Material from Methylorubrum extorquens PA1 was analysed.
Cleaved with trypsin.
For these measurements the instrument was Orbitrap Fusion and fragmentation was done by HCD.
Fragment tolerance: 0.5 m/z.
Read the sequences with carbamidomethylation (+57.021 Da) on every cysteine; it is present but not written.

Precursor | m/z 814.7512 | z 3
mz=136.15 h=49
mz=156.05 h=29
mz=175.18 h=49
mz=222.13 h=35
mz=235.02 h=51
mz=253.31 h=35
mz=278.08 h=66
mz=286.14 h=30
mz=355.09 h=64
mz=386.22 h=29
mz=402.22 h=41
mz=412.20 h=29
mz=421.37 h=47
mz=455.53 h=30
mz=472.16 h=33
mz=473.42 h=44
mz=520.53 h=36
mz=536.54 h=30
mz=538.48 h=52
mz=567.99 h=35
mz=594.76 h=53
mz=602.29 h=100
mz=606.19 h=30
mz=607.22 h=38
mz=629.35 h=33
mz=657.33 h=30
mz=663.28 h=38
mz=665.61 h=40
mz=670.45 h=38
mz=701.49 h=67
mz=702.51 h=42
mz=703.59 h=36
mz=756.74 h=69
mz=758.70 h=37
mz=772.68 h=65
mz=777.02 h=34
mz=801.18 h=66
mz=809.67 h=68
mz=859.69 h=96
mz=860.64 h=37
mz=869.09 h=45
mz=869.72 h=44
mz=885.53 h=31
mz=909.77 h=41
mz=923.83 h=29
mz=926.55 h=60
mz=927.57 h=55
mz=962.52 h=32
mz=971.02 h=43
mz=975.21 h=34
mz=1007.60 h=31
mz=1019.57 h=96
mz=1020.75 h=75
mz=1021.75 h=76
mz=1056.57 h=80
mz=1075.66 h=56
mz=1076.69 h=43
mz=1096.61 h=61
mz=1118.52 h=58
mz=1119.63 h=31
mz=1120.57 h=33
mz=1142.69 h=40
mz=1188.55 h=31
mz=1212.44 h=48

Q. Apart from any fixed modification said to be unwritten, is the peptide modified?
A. No, none to report.

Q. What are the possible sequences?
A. RAEQAAEIGIDGIVCSAVEAGAVR
Chance of being right: 0.99
Other contenders: none in contention

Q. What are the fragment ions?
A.
175.18  y1+
402.22  y4+
473.42  y5+
520.53  b10++
602.29  y6+
663.28  b13++
701.49  y7+
772.68  y8+
859.69  y9+
860.64  y9+ isotope
926.55  b9+
1019.57  y10+
1020.75  y10+ isotope
1118.52  y11+
1119.63  y11+ isotope

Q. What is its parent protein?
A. Orotidine 5'-phosphate decarboxylase (pyrF, A9W2W3), residues 142 to 165.